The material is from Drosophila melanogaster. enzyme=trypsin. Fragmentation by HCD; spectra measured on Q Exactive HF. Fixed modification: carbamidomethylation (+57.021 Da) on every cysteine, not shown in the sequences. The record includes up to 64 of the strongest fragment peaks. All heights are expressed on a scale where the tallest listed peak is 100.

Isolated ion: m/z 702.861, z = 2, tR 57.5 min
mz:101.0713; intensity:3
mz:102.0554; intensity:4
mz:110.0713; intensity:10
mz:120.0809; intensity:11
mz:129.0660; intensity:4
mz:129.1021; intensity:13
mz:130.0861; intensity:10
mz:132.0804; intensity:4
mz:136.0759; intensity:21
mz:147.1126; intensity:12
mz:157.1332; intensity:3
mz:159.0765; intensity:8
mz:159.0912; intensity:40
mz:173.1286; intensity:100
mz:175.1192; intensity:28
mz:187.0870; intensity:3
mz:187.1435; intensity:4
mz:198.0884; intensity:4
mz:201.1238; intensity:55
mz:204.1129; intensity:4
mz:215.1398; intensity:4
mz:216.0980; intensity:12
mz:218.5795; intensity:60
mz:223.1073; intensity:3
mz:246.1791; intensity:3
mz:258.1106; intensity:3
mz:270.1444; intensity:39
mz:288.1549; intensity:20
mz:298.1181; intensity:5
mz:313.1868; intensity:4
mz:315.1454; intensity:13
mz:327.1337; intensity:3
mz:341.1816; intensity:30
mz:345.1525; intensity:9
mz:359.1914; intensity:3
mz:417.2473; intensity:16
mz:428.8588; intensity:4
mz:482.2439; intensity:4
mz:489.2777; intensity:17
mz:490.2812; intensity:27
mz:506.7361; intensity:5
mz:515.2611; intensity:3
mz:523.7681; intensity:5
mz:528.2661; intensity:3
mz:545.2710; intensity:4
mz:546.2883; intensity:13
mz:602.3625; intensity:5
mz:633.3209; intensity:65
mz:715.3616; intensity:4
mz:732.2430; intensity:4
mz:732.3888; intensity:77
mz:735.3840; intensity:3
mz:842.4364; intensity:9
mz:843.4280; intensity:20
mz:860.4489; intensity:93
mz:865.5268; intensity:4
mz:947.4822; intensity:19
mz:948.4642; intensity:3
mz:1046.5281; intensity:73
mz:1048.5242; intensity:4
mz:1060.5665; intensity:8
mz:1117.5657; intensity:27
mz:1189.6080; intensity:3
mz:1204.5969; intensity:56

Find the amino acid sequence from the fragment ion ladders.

In neutral form, the 2+ precursor at m/z 702.861 has a mass of 1403.707 Da.

Here is the y series, read from the C-terminus and starting from water plus a proton (19.018):
y1 175.1192: +156.1014 = R
y3 417.2473: +242.1281 = a gap that may be E + L/I, or K + N (this step gives no order)
y4 546.2883: +129.0410 = E
y5 633.3209: +87.0326 = S
y6 732.3888: +99.0679 = V
y7 860.4489: +128.0601 = Q
y8 1046.5281: +186.0792 = W
y9 1117.5657: +71.0376 = A
y10 1204.5969: +87.0312 = S
The whole peptide (MH+) lies 200.12 above the last y ion, matching a gap that may be L/I + S, or T + V (this step gives no order)

b ladder as read from the N-terminus, with a proton (1.007) as the base:
b2 201.1238: +200.1165 = a gap that may be L/I + S, or T + V (this step gives no order)
b3 288.1549: +87.0311 = S
b4 359.1914: +71.0365 = A
b5 545.2710: +186.0796 = W

What the steps support is [gap 200.1165]SAWQVSE[gap 242.1281]R; they leave the rest open.

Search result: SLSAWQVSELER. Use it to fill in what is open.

The gap of 200.1165 is SL, calculated 200.116.
The gap of 242.1281 is LE, calculated 242.127.
The whole peptide comes to 1403.704 Da, against 1403.707 measured.

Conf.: high
Explained peaks:
| m/z | ion |
|---|---|
| 101.07 | immonium Q |
| 102.06 | immonium E |
| 159.08 | SA internal |
| 159.09 | immonium W |
| 173.13 | a2 |
| 175.12 | y1 |
| 201.12 | b2 |
| 270.14 | b3-18 |
| 288.15 | b3 |
| 315.15 | WQ internal |
| 341.18 | b4-18 |
| 359.19 | b4 |
| 417.25 | y3 |
| 523.77 | y8^2 |
| 545.27 | b5 |
| 546.29 | y4 |
| 633.32 | y5 |
| 715.36 | y6-17 |
| 732.39 | y6 |
| 842.44 | y7-18 |
| 843.43 | y7-17 |
| 860.45 | y7 |
| 1046.53 | y8 |
| 1117.57 | y9 |
| 1204.60 | y10 |